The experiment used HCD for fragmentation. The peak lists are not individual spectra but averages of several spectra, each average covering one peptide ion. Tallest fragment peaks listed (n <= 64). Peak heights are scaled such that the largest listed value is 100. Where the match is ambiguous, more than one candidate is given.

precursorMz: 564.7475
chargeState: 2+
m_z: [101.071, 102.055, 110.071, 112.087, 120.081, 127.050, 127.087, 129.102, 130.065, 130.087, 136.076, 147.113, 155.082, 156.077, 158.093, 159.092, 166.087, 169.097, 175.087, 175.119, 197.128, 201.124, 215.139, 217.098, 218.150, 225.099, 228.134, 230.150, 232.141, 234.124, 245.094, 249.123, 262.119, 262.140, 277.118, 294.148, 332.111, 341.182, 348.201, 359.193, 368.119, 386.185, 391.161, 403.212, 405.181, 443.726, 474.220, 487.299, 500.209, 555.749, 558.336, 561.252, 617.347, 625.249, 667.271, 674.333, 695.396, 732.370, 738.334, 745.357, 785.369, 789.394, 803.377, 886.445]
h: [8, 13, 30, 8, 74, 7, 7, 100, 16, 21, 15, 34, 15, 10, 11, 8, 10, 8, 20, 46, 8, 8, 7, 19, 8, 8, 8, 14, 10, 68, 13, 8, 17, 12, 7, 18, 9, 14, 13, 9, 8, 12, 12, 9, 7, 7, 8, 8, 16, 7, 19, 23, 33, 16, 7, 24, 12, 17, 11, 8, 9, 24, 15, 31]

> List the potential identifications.
NFELSDEM(ox)K (99%)

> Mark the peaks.
102.055 (imm E), 120.081 (imm F), 129.102 (y1-18), 130.087 (y1-17), 147.113 (y1), 230.150 (y2-64), 234.124 (a2), 245.094 (b2-17), 262.119 (b2), 277.118 (y2-17), 294.148 (y2), 332.111 (internal SDE), 359.193 (y3-64), 391.161 (b3), 405.181 (y3-18), 474.220 (y4-64), 561.252 (y5-64), 625.249 (y5), 674.333 (y6-64), 738.334 (y6), 803.377 (y7-64)

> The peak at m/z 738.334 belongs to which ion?
The signal at m/z 738.334 corresponds to y6, namely the last 6 residues (LSDEMK), charge 1+.

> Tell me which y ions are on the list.
y1, y2, y5 and y6.

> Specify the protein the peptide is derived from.
Glutamate/aspartate import solute-binding protein (gltI, P37902), residues 282 to 290.